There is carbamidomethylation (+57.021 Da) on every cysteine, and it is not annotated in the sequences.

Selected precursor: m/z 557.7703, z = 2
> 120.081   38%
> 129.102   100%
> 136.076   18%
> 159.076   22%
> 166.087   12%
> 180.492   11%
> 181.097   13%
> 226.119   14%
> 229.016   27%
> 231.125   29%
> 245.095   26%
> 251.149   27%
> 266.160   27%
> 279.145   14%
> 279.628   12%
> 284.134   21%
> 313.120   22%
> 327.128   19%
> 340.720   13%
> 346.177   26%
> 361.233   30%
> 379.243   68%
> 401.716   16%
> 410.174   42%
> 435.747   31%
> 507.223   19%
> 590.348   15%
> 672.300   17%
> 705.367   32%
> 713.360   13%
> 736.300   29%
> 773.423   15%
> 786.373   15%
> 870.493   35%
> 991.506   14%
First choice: KHLPNDPM(+15.99)F
Confidence: 99%
Next best: nothing close
Modified residues: oxidation on M8; Precursor mass error: -1.5 ppm; Organism: Homo sapiens; Neutral mass: 1113.526 Da; Stretches of unproven order: K1-H2, P4-N5
Annotation:
120.08: immonium F
166.09: y1
266.16: b2
313.12: y2
327.13: int PND
346.18: y3-CH4SO
361.23: b3-H2O
379.24: b3
401.72: b7^2
410.17: y3
590.35: b5
672.30: y6-CH4SO
705.37: b6
736.30: y6

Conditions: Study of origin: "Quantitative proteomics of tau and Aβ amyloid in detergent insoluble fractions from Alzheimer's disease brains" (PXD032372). This sample is of Homo sapiens origin. Conditions of this sample: material: frontal cortex; clinical group: Alzheimer's disease. The digesting enzyme was Lys-N. Instrument: Orbitrap Eclipse; fragmentation: HCD.